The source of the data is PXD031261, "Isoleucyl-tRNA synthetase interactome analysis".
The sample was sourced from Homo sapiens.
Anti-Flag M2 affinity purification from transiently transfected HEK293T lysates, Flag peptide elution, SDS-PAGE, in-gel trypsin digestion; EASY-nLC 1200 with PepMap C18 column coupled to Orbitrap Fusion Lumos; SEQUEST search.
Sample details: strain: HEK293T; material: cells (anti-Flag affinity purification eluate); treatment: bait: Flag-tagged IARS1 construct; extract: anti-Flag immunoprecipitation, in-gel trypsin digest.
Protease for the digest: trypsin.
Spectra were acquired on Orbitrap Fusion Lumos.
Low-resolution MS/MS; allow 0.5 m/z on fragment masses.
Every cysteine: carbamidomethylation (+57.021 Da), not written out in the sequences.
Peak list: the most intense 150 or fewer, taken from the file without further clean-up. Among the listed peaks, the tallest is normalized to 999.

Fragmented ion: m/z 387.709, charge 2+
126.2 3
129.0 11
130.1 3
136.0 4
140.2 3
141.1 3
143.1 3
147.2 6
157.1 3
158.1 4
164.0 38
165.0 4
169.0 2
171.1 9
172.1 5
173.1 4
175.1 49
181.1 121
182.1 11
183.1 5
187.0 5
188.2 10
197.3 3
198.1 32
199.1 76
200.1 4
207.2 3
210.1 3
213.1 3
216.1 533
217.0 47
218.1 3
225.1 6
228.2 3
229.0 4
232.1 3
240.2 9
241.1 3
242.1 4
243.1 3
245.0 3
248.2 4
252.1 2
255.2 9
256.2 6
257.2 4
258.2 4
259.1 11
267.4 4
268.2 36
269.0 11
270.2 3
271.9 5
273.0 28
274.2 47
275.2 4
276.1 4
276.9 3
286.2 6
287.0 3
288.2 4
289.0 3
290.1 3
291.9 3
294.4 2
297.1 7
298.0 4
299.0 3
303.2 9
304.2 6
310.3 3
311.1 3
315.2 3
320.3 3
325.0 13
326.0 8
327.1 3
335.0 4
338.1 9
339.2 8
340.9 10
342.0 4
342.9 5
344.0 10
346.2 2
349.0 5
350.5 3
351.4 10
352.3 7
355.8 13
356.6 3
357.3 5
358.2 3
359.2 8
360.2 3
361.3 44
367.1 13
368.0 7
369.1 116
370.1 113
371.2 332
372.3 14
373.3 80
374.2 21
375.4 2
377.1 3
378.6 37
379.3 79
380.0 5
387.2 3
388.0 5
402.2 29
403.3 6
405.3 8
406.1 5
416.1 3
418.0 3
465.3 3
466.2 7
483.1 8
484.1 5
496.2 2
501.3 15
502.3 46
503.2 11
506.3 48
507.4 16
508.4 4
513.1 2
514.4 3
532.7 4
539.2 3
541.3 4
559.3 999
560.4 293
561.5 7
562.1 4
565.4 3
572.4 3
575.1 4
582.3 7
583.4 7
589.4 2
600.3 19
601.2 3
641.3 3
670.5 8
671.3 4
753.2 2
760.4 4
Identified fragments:
y5 559.3
b2 216.1
y5 iso1 560.4
y3 373.3
b2-17 199.1
y1 175.1
y2 274.2
y4 502.3
b2-18 198.1
b4 402.2
b3 273.0
y4 iso1 503.2
b4 iso1 403.3
Best match: SQGEVVR (prob. 99%)
Chemical formula: C31H55N11O12 | Theoretical neutral mass: 773.4032 Da | Intensity explained: 57% | Bonds covered: 5 of 6 | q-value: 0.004 | Measured neutral mass: 773.403 Da | Stretches of unproven order: S1-Q2